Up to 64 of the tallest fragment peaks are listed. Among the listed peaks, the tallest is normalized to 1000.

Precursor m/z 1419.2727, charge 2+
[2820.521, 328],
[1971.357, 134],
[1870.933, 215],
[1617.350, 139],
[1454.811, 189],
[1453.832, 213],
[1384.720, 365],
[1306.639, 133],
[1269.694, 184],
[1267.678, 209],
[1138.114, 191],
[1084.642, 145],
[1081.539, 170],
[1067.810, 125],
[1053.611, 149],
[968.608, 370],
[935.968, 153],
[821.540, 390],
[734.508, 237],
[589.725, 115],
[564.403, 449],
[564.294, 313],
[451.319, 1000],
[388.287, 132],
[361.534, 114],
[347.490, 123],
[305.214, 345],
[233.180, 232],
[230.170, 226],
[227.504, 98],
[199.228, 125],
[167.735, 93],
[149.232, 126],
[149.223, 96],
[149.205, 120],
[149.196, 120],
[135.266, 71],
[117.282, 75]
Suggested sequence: (tmtpro)-SGDGK(tmtpro)SEDAGELDFSGLLK(tmtpro)
P(correct): 0.99
Mods: a TMTpro tag on the N-terminus, a TMTpro tag on K5 and a TMTpro tag on K19
Chemical formula: C105[13C]21H204N24[15N]6O42
Error: +1.1 ppm
Intensity explained: 50%
Backbone bonds with an ion: 9 of 18
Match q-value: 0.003
Source protein: Myosin-binding protein C, fast-type (Mybpc2, Q5XKE0)
Position in protein: 167-185
Observed mass: 2836.531 Da
Order not shown by the fragments: S1-D3, G4-K5, S6-E7, A9-D13, G16-L17
Peak labels:
451.319 → y1
564.403 → y2
821.540 → y5
968.608 → y6
1384.720 → b8
305.214 → tag ion
564.294 → b3
734.508 → y4
1453.832 → y11
1269.694 → b7
1053.611 → b5

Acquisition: In terms of species, the sample is from Mus musculus. The protein sample was treated with trypsin for digestion. For these measurements the instrument was Orbitrap Fusion Lumos.